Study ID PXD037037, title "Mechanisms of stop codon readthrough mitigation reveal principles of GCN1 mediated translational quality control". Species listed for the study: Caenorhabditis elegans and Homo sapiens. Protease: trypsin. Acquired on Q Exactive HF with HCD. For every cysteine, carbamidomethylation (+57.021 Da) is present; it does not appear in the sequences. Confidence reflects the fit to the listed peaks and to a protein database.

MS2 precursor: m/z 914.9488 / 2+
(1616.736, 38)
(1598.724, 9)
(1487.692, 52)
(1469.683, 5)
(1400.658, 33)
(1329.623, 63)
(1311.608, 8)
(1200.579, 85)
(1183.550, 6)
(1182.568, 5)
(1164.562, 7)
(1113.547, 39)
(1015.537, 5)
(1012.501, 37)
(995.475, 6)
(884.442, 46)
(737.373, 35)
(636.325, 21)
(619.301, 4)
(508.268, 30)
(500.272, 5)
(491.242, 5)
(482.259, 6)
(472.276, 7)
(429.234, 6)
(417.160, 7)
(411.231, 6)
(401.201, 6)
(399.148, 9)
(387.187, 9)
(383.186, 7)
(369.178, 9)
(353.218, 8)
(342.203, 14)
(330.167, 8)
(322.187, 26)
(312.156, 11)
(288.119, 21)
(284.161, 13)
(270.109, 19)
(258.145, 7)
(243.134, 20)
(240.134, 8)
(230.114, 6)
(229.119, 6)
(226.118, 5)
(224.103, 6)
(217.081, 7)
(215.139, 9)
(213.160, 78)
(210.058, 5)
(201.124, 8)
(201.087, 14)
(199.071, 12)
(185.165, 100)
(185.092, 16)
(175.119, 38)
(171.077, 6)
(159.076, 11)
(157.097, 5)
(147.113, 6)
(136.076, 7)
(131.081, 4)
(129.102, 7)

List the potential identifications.
VLESAESTQFTQWFR
Assignment confidence: 0.99

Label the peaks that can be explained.
131.081 internal SA-CO, 159.076 internal SA, 175.119 y1, 185.165 a2, 199.071 internal ES-H2O, 201.087 internal AE, 213.160 b2, 215.139 internal LE-CO, 217.081 internal ES, 230.114 internal TQ, 243.134 internal LE, 270.109 internal ESA-H2O, 288.119 internal ESA, 312.156 internal LES-H2O, 322.187 y2, 330.167 internal LES, 342.203 b3, 401.201 internal LESA, 417.160 internal ESAE, 429.234 b4, 472.276 a5, 482.259 b5-H2O, 491.242 y3-NH3, 500.272 b5, 508.268 y3, 619.301 y4-NH3, 636.325 y4, 737.373 y5, 884.442 y6, 995.475 y7-NH3, 1012.501 y7, 1113.547 y8, 1182.568 y9-H2O, 1183.550 y9-NH3, 1200.579 y9, 1311.608 y10-H2O, 1329.623 y10, 1400.658 y11, 1469.683 y12-H2O, 1487.692 y12, 1598.724 y13-H2O, 1616.736 y13

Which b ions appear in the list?
b2, b3, b4 and b5.

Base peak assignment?
What appears at m/z 185.165 is a2, namely the first 2 residues (VL), charge 1+, minus CO.

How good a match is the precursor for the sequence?
Calculation gives m/z 914.9469, hence an error of +2.1 ppm.